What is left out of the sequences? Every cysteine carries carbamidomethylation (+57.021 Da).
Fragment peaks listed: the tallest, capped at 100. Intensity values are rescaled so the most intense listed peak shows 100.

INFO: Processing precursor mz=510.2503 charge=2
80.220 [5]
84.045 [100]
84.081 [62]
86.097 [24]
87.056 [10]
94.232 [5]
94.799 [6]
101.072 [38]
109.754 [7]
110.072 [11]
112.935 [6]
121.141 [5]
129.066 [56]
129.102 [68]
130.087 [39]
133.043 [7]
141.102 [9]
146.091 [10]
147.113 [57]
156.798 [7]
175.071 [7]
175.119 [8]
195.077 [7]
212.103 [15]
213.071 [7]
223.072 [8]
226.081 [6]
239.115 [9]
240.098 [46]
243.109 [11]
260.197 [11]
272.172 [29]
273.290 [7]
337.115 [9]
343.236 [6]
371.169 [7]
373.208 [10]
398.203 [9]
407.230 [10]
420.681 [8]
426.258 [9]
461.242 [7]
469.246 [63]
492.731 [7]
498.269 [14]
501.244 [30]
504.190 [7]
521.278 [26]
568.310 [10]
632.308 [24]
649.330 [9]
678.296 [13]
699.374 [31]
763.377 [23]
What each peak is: imm(Q-17) = 84.045, imm(K-17) = 84.081, imm(L/I) = 86.097, imm(N) = 87.056, a1 = 101.072, y1-18 = 129.102, y1-17 = 130.087, y1 = 147.113, b2-18 = 239.115, b2-17 = 240.098, y2 = 260.197, y3-64 = 343.236, b3 = 371.169, y3 = 407.230, prec-18^2+ = 501.244, int(NQNM[Oxidation]) = 504.190, y4 = 521.278, y5-17 = 632.308, y5 = 649.330, y6-64 = 699.374, y6 = 763.377
ID: QQNQNM[Oxidation]LK
Reliability: very strong, 99%
Molecular formula: C40H70N14O15S
Theoretical neutral mass: 1018.4866 Da
Error: -0.5 ppm
Share of listed intensity explained: 62%
Cleavages seen: 6 of 7
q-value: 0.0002
Residues the ladder does not order: none

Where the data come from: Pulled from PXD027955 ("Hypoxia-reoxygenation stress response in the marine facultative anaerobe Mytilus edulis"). Source organism: Mytilus edulis. Experimental condition: material: digestive gland mitochondria; extract: phosphoprotein enrichment; treatment: hypoxia-reoxygenation (10 min anoxia, 15 min reoxygenation). The peptides come from proteins digested with trypsin. Mass spectrometer: Q Exactive.